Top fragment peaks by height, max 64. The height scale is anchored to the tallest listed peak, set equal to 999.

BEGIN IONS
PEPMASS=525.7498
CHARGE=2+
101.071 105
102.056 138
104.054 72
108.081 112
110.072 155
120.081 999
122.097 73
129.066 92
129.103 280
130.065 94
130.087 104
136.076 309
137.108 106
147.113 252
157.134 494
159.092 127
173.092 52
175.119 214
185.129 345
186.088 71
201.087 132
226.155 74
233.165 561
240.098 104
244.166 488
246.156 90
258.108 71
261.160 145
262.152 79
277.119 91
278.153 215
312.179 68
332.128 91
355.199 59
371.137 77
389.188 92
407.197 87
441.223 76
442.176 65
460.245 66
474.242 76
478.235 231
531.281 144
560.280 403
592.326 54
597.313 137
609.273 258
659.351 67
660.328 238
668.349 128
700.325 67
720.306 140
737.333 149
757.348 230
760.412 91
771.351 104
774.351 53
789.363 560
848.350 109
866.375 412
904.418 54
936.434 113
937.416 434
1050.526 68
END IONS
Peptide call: LAEQMAEMK - 0.99
Modified residues: none
Elemental formula: C43H75N11O15S2
Mass error: -3.3 ppm
Intensity explained: 35%
Bond coverage: 8 of 8
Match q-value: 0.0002
Protein: Microtubule-associated protein (Tb11.01.3805, Q382Y3)
Organism: Trypanosoma brucei
Explained peaks: 147.113 is y1; 278.153 is y2; 407.197 is y3; 478.235 is y4; 609.273 is y5; 737.333 is y6; 866.375 is y7; 937.416 is y8; 185.129 is b2; 129.103 is y1-H2O; 130.087 is y1-NH3; 389.188 is y3-H2O; 720.306 is y6-NH3; 157.134 is a2; 332.128 is internal MAE; 101.071 is Imm-Q; 102.056 is Imm-E; 104.054 is Imm-M

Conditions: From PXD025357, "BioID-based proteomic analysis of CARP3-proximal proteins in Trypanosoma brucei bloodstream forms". This one is from Trypanosoma brucei. Experimental condition: material: cells; time: bloodstream form. Peptides were generated by digestion with trypsin. Source instrument: Q Exactive. Fragment peaks have been charge-reduced to 1+ wherever their charge could be determined.